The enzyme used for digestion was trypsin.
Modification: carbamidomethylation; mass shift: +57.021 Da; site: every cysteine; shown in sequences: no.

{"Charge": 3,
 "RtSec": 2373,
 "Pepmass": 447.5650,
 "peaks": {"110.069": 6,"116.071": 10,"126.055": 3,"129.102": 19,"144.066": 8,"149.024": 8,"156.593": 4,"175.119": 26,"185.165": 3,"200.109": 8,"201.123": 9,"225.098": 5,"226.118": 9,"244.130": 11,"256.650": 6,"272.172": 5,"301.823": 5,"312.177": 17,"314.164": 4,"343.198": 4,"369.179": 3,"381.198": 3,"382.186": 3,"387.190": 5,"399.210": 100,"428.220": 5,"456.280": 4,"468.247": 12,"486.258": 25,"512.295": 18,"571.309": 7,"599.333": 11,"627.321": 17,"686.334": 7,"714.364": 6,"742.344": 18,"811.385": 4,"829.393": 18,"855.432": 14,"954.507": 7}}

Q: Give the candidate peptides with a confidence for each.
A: (ac)-TDKVLDDISHR, 99%

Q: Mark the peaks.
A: Imm-H (110.07) | a1 (116.07) | b1 (144.07) | y2++ (156.59) | y1 (175.12) | y3++ (200.11) | int IS (201.12) | int SH (225.10) | int DK (244.13) | y4++ (256.65) | y2 (312.18) | y5++ (314.16) | int DKV (343.20) | b3-H2O (369.18) | y3-H2O (381.20) | y3-NH3 (382.19) | b3 (387.19) | y3 (399.21) | y7++ (428.22) | int DKVL (456.28) | b4-H2O (468.25) | b4 (486.26) | y4 (512.30) | b5 (599.33) | y5 (627.32) | b6 (714.36) | y6 (742.34) | b7-H2O (811.39) | b7 (829.39) | y7 (855.43) | y8 (954.51)

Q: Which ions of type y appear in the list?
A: y1, y2, y3, y4, y5, y6, y7 and y8.

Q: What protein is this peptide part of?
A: Galactose-1-phosphate uridylyltransferase (SMACR_01148, A0A8S8ZRW1), residues 2 to 12.